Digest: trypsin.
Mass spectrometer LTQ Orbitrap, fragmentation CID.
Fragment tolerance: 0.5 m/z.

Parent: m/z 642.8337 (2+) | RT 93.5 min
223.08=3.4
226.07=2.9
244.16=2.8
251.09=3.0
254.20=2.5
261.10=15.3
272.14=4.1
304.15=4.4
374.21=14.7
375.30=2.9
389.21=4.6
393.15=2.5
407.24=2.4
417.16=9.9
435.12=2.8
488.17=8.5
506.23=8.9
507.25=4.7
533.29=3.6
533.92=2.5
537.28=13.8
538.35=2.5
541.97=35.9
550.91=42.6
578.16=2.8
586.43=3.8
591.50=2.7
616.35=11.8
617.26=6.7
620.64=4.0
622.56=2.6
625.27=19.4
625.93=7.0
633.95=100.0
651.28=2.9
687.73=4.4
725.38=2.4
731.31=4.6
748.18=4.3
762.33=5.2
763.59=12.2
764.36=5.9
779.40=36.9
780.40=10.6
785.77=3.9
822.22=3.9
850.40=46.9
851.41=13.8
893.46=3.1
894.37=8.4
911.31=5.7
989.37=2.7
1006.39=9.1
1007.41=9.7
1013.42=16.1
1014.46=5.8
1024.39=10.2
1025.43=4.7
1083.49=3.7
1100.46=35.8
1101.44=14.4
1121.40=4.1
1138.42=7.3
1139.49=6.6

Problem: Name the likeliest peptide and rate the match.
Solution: LASYAQNYINK (firm)

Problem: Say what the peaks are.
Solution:
254.20	b3-H2O
261.10	y2
272.14	b3
374.21	y3
375.30	y3 13C
407.24	a4
417.16	b4-H2O
435.12	b4
488.17	b5-H2O
506.23	b5
537.28	y4
538.35	y4 13C
541.97	y9-H2O++
550.91	y9++
586.43	y10++
616.35	b6-H2O
633.95	parent-H2O++
651.28	y5
731.31	b7-NH3
748.18	b7
762.33	y6-NH3
779.40	y6
780.40	y6 13C
850.40	y7
851.41	y7 13C
893.46	b8-H2O
894.37	b8-NH3
911.31	b8
1006.39	b9-H2O
1007.41	b9-NH3
1013.42	y8
1014.46	y8 13C
1024.39	b9
1025.43	b9 13C
1083.49	y9-NH3
1100.46	y9
1101.44	y9 13C
1121.40	b10-NH3
1138.42	b10
1139.49	b10 13C

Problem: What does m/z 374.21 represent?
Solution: m/z 374.21 is due to y3, that is, the last 3 residues (INK), charge 1+.

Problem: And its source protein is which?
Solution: Proteinase B (KIW84_014330, A0A9D5BMS9, Pisum sativum), residues 88 to 98 (shared; other genes: 2).

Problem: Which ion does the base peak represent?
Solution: m/z 633.95 corresponds to parent-H2O++, i.e. the whole peptide after loss of water.